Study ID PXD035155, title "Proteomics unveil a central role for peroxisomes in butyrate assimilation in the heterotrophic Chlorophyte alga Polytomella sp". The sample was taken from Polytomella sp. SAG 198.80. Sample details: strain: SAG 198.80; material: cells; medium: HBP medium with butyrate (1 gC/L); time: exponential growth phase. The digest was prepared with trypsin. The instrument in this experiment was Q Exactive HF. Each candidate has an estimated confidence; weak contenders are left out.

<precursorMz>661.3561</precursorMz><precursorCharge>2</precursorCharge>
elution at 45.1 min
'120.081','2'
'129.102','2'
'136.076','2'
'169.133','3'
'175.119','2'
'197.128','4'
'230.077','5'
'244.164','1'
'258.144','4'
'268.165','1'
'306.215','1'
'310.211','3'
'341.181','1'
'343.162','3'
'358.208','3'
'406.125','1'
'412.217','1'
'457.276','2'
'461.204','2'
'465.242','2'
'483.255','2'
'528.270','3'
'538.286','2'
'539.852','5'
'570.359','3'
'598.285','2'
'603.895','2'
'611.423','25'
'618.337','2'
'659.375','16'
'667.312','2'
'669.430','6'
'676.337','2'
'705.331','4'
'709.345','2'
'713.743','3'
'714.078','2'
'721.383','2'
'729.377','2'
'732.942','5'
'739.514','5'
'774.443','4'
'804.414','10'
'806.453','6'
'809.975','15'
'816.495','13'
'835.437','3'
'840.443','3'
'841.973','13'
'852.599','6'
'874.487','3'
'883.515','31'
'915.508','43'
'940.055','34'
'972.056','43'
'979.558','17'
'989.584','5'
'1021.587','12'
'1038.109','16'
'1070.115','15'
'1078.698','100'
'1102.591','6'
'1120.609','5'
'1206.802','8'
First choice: DNLYFVLVNPK (0.90)
Formula: C63H96N14O17 | Mass error: -7.7 ppm | Share of listed intensity explained: 11% | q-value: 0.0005 | Protein: Homoserine kinase (PPAR00522_LOCUS14099, A0A7S0V4A6) | Location: 216-226 | Measured neutral mass: 1320.698 Da
Annotation: 120.081 immonium F, 129.102 y1-H2O, 136.076 immonium Y, 230.077 b2, 244.164 y2, 341.181 y3-NH3, 343.162 b3, 358.208 y3, 457.276 y4, 570.359 y5, 669.430 y6, 816.495 y7, 979.558 y8